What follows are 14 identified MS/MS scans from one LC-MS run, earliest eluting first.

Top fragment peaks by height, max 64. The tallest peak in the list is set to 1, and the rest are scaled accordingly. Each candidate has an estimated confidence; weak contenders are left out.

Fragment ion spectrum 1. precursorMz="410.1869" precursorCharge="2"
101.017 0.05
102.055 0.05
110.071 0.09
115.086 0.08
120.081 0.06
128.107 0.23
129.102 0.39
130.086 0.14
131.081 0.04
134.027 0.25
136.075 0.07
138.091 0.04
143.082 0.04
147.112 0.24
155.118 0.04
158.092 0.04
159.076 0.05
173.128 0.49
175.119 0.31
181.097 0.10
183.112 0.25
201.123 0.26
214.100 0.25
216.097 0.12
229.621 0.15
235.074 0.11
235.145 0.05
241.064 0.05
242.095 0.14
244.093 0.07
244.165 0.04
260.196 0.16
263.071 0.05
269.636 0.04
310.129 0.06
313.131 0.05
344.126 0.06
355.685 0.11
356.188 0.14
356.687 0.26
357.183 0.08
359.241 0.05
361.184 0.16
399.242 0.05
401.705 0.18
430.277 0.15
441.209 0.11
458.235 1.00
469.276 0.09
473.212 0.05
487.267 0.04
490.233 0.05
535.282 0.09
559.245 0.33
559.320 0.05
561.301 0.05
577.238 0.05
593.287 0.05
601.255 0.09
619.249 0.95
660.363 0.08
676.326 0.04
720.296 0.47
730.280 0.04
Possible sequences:
- VTC[+58.0055]PGER	fairly high
Precursor neutral mass: 818.359 Da
Ion assignments: 102.055: immonium E, 158.092: y1-NH3, 173.128: a2, 175.119: y1, 183.112: b2-H2O, 201.123: b2, 229.621: y4 2+, 235.074: internal-TC[+58.0055]-CO, 263.071: internal-TC[+58.0055], 310.129: y5 2+, 344.126: b3-H2O, 361.184: y3, 441.209: y4-NH3, 458.235: y4, 619.249: y5, 720.296: y6

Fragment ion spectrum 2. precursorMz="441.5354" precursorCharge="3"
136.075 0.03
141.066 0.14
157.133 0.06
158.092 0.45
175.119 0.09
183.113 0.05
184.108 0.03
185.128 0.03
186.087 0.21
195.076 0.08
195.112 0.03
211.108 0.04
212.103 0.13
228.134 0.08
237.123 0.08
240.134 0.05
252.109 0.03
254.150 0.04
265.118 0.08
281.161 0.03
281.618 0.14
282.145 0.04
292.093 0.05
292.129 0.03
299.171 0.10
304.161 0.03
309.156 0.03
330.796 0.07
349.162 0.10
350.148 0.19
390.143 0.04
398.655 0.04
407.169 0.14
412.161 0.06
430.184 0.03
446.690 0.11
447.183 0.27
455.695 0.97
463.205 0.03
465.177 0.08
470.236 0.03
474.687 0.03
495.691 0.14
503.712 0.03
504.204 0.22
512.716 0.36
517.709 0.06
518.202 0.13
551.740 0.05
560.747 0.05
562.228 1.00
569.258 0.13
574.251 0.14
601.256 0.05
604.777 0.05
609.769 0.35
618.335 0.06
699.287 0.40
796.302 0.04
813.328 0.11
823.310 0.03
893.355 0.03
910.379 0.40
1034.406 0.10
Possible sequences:
- NALNPNHPC[+58.0055]ER	fairly high
Precursor neutral mass: 1321.584 Da
Ion assignments: 157.133: internal-AL-CO, 158.092: a2, 175.119: y1, 184.108: internal-NP-CO, 185.128: internal-AL, 186.087: b2, 212.103: internal-NP, 228.134: internal-LN, 252.109: internal-NH, 281.161: b3-H2O, 281.618: y4 2+, 282.145: b3-NH3, 299.171: b3, 304.161: y2, 349.162: internal-PNH, 350.148: y5 2+, 398.655: y6-NH3 2+, 407.169: y6 2+, 446.690: y7-H2O 2+, 447.183: y7-NH3 2+, 455.695: y7 2+, 463.205: internal-NPNH, 465.177: y3, 503.712: y8-H2O 2+, 504.204: y8-NH3 2+, 512.716: y8 2+, 560.747: y9-NH3 2+, 562.228: y4, 569.258: y9 2+, 604.777: y10 2+, 699.287: y5, 796.302: y6-NH3, 813.328: y6, 893.355: y7-NH3, 910.379: y7

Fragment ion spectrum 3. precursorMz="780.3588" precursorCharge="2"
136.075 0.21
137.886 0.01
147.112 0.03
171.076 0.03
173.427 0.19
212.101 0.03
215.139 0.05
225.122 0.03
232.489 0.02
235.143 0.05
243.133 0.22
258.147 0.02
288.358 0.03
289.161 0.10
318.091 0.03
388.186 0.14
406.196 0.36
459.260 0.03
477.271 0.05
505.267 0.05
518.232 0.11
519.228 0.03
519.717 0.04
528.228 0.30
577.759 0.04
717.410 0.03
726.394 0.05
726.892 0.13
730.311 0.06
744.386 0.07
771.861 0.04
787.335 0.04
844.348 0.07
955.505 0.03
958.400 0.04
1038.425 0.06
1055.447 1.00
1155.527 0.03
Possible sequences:
- ELYVPNGGPDGGDGGR	high
Error: +1.2 ppm
Intensity explained: 78%
Bond coverage: 9 of 15
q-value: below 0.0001
Precursor neutral mass: 1558.703 Da
Ion assignments: 136.075: immonium Y, 212.101: internal-PN, 215.139: a2, 225.122: b2-H2O, 243.133: b2, 289.161: y3, 388.186: b3-H2O, 406.196: b3, 477.271: a4, 505.267: b4, 518.232: y6, 519.228: y12-H2O 2+, 519.717: y12-NH3 2+, 528.228: y12 2+, 577.759: y13 2+, 730.311: y8, 787.335: y9, 844.348: y10, 958.400: y11, 1038.425: y12-NH3, 1055.447: y12

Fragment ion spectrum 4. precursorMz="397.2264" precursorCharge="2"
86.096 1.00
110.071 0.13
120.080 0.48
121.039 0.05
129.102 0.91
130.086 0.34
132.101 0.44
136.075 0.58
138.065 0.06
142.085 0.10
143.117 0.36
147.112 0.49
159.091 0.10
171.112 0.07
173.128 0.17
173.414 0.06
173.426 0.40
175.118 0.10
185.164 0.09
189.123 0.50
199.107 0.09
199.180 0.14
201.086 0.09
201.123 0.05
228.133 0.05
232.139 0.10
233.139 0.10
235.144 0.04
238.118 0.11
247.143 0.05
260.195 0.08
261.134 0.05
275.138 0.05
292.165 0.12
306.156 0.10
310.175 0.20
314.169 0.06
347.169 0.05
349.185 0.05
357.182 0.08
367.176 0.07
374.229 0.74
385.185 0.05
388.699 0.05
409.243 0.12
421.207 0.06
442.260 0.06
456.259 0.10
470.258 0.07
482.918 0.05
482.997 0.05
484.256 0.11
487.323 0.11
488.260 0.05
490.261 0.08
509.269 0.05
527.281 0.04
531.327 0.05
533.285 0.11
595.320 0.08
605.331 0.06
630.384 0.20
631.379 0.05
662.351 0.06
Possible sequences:
- YKEALGL	fairly high
Error: +0.1 ppm
Intensity explained: 30%
Bond coverage: 5 of 6
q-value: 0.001
Precursor neutral mass: 792.438 Da
Ion assignments: 86.096: immonium L/I, 132.101: y1, 136.075: immonium Y, 171.112: y2-H2O, 189.123: y2, 275.138: b2-NH3, 292.165: b2, 314.169: internal-EAL, 421.207: b3, 605.331: b5, 630.384: y6, 662.351: b6

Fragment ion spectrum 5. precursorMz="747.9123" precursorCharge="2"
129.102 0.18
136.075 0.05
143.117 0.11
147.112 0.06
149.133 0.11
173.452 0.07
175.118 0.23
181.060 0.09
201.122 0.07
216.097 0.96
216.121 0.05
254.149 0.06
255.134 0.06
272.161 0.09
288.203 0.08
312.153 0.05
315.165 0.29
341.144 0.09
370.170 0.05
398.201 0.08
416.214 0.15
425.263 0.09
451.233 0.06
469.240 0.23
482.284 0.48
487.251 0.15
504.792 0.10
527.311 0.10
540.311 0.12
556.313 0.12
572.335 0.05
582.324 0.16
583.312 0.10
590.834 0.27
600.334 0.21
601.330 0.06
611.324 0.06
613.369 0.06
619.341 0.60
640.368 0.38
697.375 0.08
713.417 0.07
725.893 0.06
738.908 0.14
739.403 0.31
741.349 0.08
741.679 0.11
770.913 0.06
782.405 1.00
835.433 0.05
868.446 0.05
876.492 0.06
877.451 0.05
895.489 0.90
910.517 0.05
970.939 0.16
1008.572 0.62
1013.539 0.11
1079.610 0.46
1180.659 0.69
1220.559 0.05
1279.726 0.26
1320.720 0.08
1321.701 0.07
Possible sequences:
- SQVTALLYHGHIR	high
Error: -0.2 ppm
Intensity explained: 80%
Bond coverage: 11 of 12
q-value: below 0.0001
Precursor neutral mass: 1493.810 Da
Ion assignments: 136.075: immonium Y, 175.118: y1, 201.122: internal-VT, 216.097: b2, 254.149: internal-VTA-H2O, 272.161: internal-VTA, 288.203: y2, 315.165: b3, 398.201: b4-H2O, 416.214: b4, 425.263: y3, 469.240: b5-H2O, 482.284: y4, 487.251: b5, 504.792: y8 2+, 540.311: y9 2+, 582.324: b6-H2O, 583.312: b6-NH3, 590.834: y10 2+, 600.334: b6, 619.341: y5, 640.368: y11 2+, 713.417: b7, 738.908: precursor-H2O 2+, 739.403: precursor-NH3 2+, 782.405: y6, 895.489: y7, 1008.572: y8, 1013.539: b9, 1079.610: y9, 1180.659: y10, 1279.726: y11

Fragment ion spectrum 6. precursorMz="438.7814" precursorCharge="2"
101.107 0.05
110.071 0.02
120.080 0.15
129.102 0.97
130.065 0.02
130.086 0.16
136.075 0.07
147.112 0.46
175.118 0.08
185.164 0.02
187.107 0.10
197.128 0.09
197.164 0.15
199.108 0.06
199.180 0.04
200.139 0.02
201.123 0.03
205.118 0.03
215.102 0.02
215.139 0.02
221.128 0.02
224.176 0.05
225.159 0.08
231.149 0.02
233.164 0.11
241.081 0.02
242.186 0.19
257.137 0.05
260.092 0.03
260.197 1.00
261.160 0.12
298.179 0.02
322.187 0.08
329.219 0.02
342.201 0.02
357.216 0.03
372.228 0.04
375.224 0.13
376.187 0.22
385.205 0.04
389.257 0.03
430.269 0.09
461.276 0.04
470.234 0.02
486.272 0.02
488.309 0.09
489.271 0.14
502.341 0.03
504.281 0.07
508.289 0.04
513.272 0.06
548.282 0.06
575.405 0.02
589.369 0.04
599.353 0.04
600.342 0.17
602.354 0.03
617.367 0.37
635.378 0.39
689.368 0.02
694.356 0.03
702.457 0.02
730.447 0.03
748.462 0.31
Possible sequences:
- KLFIDIK	high
Error: +0.2 ppm
Intensity explained: 79%
Bond coverage: 6 of 6
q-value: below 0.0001
Precursor neutral mass: 875.548 Da
Ion assignments: 101.107: a1, 120.080: immonium F, 129.102: y1-H2O, 130.086: y1-NH3, 147.112: y1, 224.176: b2-H2O, 225.159: b2-NH3, 233.164: internal-LF-CO, 242.186: b2, 260.197: y2, 261.160: internal-LF, 342.201: internal-IDI, 357.216: y3-H2O, 372.228: b3-NH3, 375.224: y3, 376.187: internal-FID, 389.257: b3, 430.269: precursor-NH3 2+, 488.309: y4, 489.271: internal-LFID, 502.341: b4, 589.369: a5, 599.353: b5-H2O, 600.342: b5-NH3, 617.367: b5, 635.378: y5, 702.457: a6, 730.447: b6, 748.462: y6

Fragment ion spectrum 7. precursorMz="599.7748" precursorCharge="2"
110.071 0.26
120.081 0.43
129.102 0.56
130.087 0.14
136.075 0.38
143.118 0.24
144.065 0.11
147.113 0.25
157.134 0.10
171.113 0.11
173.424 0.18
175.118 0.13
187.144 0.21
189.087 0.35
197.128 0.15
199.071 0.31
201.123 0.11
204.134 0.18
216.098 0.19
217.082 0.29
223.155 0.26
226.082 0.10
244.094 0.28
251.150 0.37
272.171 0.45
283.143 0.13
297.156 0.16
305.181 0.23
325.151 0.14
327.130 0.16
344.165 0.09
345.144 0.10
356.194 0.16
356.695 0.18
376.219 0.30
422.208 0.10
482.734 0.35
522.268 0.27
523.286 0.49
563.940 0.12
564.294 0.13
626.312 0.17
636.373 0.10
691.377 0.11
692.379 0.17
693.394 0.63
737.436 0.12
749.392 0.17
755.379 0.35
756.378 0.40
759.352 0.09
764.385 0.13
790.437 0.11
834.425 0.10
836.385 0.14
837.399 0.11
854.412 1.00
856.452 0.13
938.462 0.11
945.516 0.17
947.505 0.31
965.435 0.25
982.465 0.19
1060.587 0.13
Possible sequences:
- DTQC[+58.0055]GLFATGK	fairly high
Precursor neutral mass: 1197.535 Da
Ion assignments: 120.081: immonium F, 129.102: y1-H2O, 130.087: y1-NH3, 143.118: internal-GL-CO, 147.113: y1, 171.113: internal-GL, 189.087: a2, 199.071: b2-H2O, 204.134: y2, 217.082: b2, 305.181: y3, 327.130: b3-H2O, 345.144: b3, 376.219: y4, 482.734: y9-H2O 2+, 523.286: y5, 636.373: y6, 693.394: y7, 854.412: y8, 965.435: y9-NH3, 982.465: y9

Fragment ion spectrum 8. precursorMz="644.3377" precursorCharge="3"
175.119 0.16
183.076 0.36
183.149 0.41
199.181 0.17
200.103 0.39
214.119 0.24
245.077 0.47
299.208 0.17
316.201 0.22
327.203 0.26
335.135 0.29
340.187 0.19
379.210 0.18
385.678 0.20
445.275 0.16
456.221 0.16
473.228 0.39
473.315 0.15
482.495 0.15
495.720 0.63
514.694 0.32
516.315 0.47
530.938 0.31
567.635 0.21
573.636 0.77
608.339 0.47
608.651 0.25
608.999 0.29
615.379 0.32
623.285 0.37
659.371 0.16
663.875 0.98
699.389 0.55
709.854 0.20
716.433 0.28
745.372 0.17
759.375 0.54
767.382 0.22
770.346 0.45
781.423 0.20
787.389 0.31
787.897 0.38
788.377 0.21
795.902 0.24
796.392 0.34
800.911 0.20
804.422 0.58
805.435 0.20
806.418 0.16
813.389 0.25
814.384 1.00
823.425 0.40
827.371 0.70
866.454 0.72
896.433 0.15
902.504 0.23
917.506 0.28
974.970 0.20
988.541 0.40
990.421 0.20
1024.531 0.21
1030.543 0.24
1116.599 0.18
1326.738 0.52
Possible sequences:
- AQGNYAPIQAISEDVRAK	fairly high
Error: +0.2 ppm
Intensity explained: 27%
Bond coverage: 8 of 17
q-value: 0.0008
Precursor neutral mass: 1929.991 Da
Ion assignments: 183.076: b2-NH3, 200.103: b2, 335.135: internal-GNY, 473.315: y4, 663.875: y12 2+, 699.389: y13 2+, 787.389: y7-NH3, 804.422: y7, 866.454: y16 2+, 917.506: y8, 988.541: y9, 1116.599: y10, 1326.738: y12

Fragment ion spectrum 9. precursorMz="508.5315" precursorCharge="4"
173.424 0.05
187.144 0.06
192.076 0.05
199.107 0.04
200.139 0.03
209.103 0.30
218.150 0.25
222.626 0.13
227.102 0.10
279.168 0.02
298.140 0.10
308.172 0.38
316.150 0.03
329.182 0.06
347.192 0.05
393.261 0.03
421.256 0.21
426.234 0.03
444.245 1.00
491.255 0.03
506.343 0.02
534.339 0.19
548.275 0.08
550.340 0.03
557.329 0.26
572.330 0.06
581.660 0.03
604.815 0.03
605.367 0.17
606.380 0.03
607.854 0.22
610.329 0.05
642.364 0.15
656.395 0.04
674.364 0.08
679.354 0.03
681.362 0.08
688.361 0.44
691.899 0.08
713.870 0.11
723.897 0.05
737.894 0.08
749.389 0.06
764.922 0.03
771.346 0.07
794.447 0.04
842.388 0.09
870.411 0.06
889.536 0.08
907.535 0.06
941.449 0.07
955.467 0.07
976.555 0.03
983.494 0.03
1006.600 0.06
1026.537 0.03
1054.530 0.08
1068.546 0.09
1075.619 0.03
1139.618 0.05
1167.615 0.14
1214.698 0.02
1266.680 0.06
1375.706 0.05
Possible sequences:
- AHVILAGARPIDC[+58.0055]VIPEAK	fairly high
Precursor neutral mass: 2030.097 Da
Ion assignments: 199.107: internal-PE-CO, 200.139: y2-H2O, 209.103: b2, 218.150: y2, 222.626: y4 2+, 227.102: internal-PE, 279.168: y5 2+, 298.140: internal-PEA, 308.172: b3, 329.182: y3-H2O, 347.192: y3, 393.261: a4, 421.256: b4, 426.234: y4-H2O, 444.245: y4, 506.343: a5, 534.339: b5, 550.340: b11 2+, 557.329: y5, 607.854: b12 2+, 656.395: y6, 679.354: b13-H2O 2+, 688.361: b13 2+, 713.870: y13 2+, 737.894: b14 2+, 749.389: y14 2+, 889.536: b9, 1214.698: b12, 1375.706: b13

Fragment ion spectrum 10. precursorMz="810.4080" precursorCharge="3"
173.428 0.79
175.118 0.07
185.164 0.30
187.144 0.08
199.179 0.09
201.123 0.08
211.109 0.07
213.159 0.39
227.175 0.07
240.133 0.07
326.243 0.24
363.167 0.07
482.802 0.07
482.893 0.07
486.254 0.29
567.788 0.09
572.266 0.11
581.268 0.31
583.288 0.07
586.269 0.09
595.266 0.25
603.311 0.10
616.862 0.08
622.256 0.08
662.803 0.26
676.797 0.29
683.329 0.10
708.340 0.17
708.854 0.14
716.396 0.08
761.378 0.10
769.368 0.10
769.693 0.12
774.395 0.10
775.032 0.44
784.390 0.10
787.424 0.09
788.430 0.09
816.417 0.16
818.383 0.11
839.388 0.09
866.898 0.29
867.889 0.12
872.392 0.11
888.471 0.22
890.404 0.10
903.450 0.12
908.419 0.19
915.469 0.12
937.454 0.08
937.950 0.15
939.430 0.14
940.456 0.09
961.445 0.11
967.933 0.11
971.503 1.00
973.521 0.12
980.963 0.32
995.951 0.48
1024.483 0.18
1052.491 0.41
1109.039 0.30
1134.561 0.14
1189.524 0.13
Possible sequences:
- VLLINGSPHGAGC[+58.0055]TYTALEEVAR	fairly high
Precursor neutral mass: 2428.202 Da
Ion assignments: 175.118: y1, 185.164: a2, 213.159: b2, 326.243: b3, 567.788: y10-H2O 2+, 603.311: y5, 716.396: y6, 787.424: y7, 818.383: y15 2+, 866.898: y16 2+, 888.471: y8, 995.951: y19 2+, 1052.491: y20 2+, 1109.039: y21 2+, 1134.561: y10-H2O

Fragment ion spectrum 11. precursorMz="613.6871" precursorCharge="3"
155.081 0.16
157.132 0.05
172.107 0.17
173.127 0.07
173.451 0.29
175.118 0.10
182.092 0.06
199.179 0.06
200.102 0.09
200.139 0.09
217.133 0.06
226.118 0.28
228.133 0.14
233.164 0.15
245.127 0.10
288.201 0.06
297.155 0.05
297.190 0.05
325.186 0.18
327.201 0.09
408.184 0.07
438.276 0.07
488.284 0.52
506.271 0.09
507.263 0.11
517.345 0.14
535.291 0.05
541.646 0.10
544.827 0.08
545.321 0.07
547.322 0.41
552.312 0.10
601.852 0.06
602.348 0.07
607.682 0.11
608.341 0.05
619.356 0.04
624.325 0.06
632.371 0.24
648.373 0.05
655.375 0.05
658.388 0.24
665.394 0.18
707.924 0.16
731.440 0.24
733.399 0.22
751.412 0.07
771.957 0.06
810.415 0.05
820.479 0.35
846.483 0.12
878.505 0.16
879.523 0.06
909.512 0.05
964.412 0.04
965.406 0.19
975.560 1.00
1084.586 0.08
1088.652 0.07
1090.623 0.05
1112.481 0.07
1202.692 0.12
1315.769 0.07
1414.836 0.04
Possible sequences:
- QAPQVLNLPFVDTIKR	high
Error: -1.1 ppm
Intensity explained: 76%
Bond coverage: 12 of 15
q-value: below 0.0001
Precursor neutral mass: 1838.039 Da
Ion assignments: 172.107: a2, 175.118: y1, 182.092: b2-H2O, 200.102: b2, 200.139: y3-NH3 2+, 217.133: internal-PF-CO, 226.118: internal-PQ, 228.133: internal-QV, 245.127: internal-PF, 297.155: b3, 325.186: internal-PQV, 327.201: internal-VLN, 408.184: b4-NH3, 488.284: y8 2+, 506.271: b5-H2O, 517.345: y4, 544.827: y9 2+, 547.322: y14 3+, 552.312: internal-PQVLN, 601.852: y10 2+, 602.348: y10 2+ isotope, 607.682: precursor-H2O 3+, 619.356: b6-H2O, 632.371: y5, 658.388: y11 2+, 665.394: internal-PQVLNL, 707.924: y12 2+, 731.440: y6, 733.399: b7-H2O, 751.412: b7, 771.957: y13 2+, 820.479: y14 2+, 846.483: b8-H2O, 878.505: y7, 975.560: y8, 1088.652: y9, 1202.692: y10, 1315.769: y11, 1414.836: y12

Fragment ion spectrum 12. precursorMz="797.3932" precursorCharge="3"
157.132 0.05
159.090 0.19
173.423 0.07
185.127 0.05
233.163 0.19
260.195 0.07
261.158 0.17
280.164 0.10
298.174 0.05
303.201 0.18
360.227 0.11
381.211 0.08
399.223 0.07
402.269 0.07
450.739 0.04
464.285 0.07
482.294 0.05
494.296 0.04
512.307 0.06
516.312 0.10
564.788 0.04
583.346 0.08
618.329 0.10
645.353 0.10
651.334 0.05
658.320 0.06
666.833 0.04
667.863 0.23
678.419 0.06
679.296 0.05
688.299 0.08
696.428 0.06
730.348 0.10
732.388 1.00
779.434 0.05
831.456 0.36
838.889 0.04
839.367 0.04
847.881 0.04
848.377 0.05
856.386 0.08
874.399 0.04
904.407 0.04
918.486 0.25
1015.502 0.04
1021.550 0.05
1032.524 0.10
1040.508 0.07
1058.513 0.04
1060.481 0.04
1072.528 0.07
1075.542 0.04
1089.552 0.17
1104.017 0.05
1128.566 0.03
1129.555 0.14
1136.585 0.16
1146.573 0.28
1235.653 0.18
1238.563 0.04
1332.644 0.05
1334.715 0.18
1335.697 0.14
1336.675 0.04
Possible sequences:
- LAPSLTLGC[+58.0055]GSWGGNSVSENVGVK	fairly high
Precursor neutral mass: 2389.158 Da
Ion assignments: 157.132: a2, 159.090: immonium W, 185.127: b2, 280.164: internal-PSL-H2O, 298.174: internal-PSL, 303.201: y3, 399.223: internal-PSLT, 402.269: y4, 450.739: y9-H2O 2+, 464.285: b5-H2O, 482.294: b5, 512.307: internal-PSLTL, 516.312: y5, 564.788: y12-H2O 2+, 583.346: b6, 645.353: y6, 658.320: y13-NH3 2+, 666.833: y13 2+, 678.419: b7-H2O, 696.428: b7, 730.348: y15-NH3 2+, 732.388: y7, 831.456: y8, 839.367: y17-NH3 2+, 847.881: y17 2+, 848.377: y17 2+ isotope, 904.407: y18 2+, 918.486: y9, 1015.502: y10-NH3, 1032.524: y10, 1040.508: b11-H2O, 1058.513: b11, 1072.528: y11-NH3, 1089.552: y11, 1128.566: y12-H2O, 1129.555: y12-NH3, 1146.573: y12, 1332.644: y13
Apparently also in the isolation window: FIVVDELKFDEIK, 2+, precursor 797.94. Ions: 260.195: y2, 261.158: b2, 360.227: b3, 651.334: y5, 1021.550: y8, 1136.585: y9, 1235.653: y10, 1334.715: y11

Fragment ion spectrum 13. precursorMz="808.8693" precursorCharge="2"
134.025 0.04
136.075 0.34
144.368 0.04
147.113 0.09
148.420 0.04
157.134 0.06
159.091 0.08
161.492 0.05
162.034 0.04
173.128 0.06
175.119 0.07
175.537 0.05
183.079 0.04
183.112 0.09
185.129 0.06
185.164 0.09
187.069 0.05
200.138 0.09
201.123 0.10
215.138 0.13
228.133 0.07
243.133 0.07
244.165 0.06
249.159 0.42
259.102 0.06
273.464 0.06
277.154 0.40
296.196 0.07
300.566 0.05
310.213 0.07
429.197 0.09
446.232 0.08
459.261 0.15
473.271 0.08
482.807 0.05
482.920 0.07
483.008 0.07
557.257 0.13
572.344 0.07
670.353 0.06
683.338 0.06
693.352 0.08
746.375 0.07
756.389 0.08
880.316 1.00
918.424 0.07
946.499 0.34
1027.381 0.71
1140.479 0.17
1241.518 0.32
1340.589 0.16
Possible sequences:
- LYVTLFPC[+58.0055]NEC[+58.0055]AK	fairly high
Precursor neutral mass: 1615.724 Da
Ion assignments: 136.075: immonium Y, 147.113: y1, 200.138: y2-H2O, 201.123: y2-NH3, 215.138: internal-TL, 249.159: a2, 277.154: b2, 459.261: b4-H2O, 572.344: b5-H2O, 880.316: y7, 1027.381: y8, 1140.479: y9, 1241.518: y10, 1340.589: y11

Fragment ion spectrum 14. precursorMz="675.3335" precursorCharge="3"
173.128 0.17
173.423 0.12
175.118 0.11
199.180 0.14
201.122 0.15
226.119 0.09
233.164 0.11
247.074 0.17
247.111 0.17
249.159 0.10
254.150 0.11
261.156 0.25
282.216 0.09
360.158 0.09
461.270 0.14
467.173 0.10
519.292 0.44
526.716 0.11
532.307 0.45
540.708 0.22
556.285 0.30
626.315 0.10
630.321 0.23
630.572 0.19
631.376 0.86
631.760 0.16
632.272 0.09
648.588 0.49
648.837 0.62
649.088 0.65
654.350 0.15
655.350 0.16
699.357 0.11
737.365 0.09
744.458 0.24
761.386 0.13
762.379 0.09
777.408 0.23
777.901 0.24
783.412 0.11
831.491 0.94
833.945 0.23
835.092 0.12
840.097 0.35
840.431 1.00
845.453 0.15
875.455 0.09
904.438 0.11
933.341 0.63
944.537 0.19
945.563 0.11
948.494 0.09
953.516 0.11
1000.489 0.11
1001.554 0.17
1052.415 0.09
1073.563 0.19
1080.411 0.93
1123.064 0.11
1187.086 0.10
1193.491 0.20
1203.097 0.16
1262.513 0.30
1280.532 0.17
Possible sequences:
- C[+58.0055]IDRC[+58.0055]PEFISIVATVNK	fairly high
Precursor neutral mass: 2022.979 Da
Ion assignments: 247.111: a2, 261.156: y2, 461.270: y4, 467.173: b7 2+, 532.307: y5, 540.708: b8 2+, 631.376: y6, 631.760: b10-H2O 2+, 744.458: y7, 831.491: y8, 933.341: b7, 1052.415: a8, 1080.411: b8, 1193.491: b9, 1262.513: b10-H2O, 1280.532: b10

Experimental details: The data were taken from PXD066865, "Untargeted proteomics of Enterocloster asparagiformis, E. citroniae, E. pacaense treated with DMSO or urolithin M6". Conditions of this sample: material: cell lysate; treatment: vehicle (DMSO); time: 4 h. Peptides were generated by digestion with trypsin. Instrument of acquisition: Orbitrap Fusion.